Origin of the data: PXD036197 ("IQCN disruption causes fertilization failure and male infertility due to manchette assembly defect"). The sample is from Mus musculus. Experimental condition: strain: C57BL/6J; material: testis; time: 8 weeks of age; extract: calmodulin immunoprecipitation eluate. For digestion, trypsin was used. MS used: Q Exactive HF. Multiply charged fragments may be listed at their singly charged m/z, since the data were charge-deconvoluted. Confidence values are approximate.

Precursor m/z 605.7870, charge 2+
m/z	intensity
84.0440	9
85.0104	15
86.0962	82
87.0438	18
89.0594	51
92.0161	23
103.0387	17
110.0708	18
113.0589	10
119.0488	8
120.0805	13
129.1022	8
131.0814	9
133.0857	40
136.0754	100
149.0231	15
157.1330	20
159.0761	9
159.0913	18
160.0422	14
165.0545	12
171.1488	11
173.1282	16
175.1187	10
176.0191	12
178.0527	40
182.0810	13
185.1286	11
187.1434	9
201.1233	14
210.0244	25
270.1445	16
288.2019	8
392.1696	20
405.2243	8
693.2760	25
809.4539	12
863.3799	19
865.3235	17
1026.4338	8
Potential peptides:
1) ALYGLWDC(cam)GR	75%
Annotated peaks:
- immonium L/I, 86.10
- immonium Y, 136.08
- a2, 157.13
- immonium W, 159.09
- y1, 175.12
- b2, 185.13
- y3, 392.17
- y5, 693.28
- y7, 863.38
- y8, 1026.43